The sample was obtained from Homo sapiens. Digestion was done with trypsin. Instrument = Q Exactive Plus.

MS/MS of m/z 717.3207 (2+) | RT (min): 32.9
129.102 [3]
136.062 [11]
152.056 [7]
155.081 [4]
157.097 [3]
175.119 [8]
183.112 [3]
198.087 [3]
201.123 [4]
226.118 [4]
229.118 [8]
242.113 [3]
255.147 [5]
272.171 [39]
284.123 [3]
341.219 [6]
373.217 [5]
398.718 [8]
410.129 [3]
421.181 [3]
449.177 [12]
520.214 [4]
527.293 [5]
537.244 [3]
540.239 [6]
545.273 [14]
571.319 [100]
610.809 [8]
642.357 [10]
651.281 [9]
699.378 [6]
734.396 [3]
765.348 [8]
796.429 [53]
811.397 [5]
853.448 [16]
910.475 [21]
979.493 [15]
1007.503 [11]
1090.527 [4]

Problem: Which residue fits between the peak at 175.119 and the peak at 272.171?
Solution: The match is proline (P): gap 97.052, residue mass 97.053.

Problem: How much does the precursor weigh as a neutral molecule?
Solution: 1432.627 Da, from (m/z − 1.00728) × 2.

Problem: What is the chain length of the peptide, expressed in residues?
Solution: Its length is 14 residues.

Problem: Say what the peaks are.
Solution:
  571.32 y5
  796.43 y8
  272.17 y2
  910.48 y10
  853.45 y9
  979.49 y11-H3PO4
  642.36 y6
  765.35 b9-H3PO4
  229.12 b2
  175.12 y1
  398.72 y8^2
  699.38 y7
  540.24 b6-H3PO4
  373.22 y3
  255.15 y2-NH3
  201.12 a2
  226.12 internal-PGA
  155.08 internal-GP

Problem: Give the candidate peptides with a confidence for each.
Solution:
#1 LDQS[Phospho]GGPGAPTTPR	90%

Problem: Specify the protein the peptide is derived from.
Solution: Dysferlin (DYSF, O75923), residues 174 to 187.